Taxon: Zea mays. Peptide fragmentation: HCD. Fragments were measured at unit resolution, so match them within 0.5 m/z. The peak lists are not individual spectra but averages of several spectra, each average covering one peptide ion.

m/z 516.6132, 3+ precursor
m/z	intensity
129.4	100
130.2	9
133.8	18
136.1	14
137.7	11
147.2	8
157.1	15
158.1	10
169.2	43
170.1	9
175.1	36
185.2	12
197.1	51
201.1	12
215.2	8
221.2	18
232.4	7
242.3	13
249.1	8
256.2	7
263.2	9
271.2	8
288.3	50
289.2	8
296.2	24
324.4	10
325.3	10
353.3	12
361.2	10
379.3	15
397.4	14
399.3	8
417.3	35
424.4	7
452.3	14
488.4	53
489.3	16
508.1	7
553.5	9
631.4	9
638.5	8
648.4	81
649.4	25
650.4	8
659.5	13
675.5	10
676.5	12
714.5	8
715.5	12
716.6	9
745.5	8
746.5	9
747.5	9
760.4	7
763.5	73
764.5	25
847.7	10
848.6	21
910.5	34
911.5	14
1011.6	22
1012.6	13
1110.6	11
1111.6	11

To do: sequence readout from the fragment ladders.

The precursor ion at m/z 516.6132 carries charge 3+, so its neutral mass is 1546.818 Da.

Starting from water plus a proton (19.018), the y series reads from the C-terminus:
y1 175.1: +156.1 = R
y2 288.3: +113.2 = L/I
y3 417.3: +129.0 = E
y4 488.4: +71.1 = A
y? 648.4: +160.0 = a gap, perhaps C + G
y? 763.5: +115.1 = D
y? 910.5: +147.0 = F
y? 1011.6: +101.1 = T
y? 1110.6: +99.0 = V
Taking the last y ion from MH+ leaves 437.2 = residues not identified by this step

Starting from a proton (1.007), the b series reads from the N-terminus:
b2 242.3: +241.3 = a gap, perhaps K/Q + L/I
b? 638.5: +396.2 = residues not identified by this step

The complement of y 1110.6 lies 195.9 from b 242.3: a gap, perhaps P + V

Together the steps give <241.3><195.9>VTFD<160.0>AELR, with each open stretch written as its mass. L stands for leucine or isoleucine, which have the same mass.

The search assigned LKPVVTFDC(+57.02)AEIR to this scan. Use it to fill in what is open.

241.3 Da is LK, whose residues add up to 241.179.
195.9 Da is PV, whose residues add up to 196.121.
160.0 Da is C(+57.02), whose residues add up to 160.031.
The peptide's calculated mass is 1546.818 Da.

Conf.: 99%
Peak identities: 175.1 -> y1; 288.3 -> y2; 417.3 -> y3; 488.4 -> y4; 648.4 -> y5; 763.5 -> y6; 910.5 -> y7; 1011.6 -> y8; 1110.6 -> y9; 242.3 -> b2; 638.5 -> b6; 271.2 -> y2-NH3; 399.3 -> y3-H2O; 489.3 -> y4 M+1; 649.4 -> y5 M+1; 764.5 -> y6 M+1; 911.5 -> y7 M+1; 1012.6 -> y8 M+1